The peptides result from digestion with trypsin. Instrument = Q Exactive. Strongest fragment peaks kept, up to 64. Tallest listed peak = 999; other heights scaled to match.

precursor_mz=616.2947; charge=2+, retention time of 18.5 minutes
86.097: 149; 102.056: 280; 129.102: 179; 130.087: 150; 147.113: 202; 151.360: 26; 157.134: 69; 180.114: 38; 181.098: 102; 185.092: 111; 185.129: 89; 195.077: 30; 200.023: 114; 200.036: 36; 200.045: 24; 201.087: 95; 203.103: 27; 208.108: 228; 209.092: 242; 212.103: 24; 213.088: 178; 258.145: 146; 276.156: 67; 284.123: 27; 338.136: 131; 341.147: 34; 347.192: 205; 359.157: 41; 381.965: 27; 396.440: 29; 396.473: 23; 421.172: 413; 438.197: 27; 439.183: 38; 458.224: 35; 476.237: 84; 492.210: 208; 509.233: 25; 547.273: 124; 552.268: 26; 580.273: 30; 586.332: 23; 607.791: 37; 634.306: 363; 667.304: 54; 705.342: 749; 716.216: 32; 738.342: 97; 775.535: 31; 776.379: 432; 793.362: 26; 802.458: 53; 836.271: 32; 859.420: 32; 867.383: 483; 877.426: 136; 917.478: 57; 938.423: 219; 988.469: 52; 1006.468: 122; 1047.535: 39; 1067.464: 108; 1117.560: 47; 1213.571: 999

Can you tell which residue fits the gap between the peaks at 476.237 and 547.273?
With a residue mass of 71.037, alanine (A) matches the gap of 71.036.

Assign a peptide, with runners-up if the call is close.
{"QPETAASAEAEK": 0.99}

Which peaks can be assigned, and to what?
705.342 y7 | 867.383 b9-H2O | 776.379 y8 | 634.306 y6 | 102.056 imm E | 209.092 b2-NH3 | 208.108 b2-H2O | 938.423 b10-H2O | 347.192 y3 | 147.113 y1 | 129.102 y1-H2O | 130.087 y1-NH3 | 258.145 y2-H2O | 877.426 y9 | 338.136 b3-NH3 | 547.273 y5 | 1006.468 y10 | 1067.464 b11-H2O | 738.342 b8-H2O | 201.087 internal AE | 476.237 y4 | 276.156 y2 | 667.304 b7-H2O | 359.157 internal ASAE | 439.183 b4-NH3 | 458.224 y4-H2O | 859.420 y9-H2O | 580.273 b6-H2O | 438.197 b4-H2O | 552.268 y11^2 | 509.233 b5-H2O

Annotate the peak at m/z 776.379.
Peak at m/z 776.379, assigned y8: the last 8 residues (AASAEAEK), charge 1+.

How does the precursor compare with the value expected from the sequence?
theoretical_mz=616.2937; error=+1.7 ppm.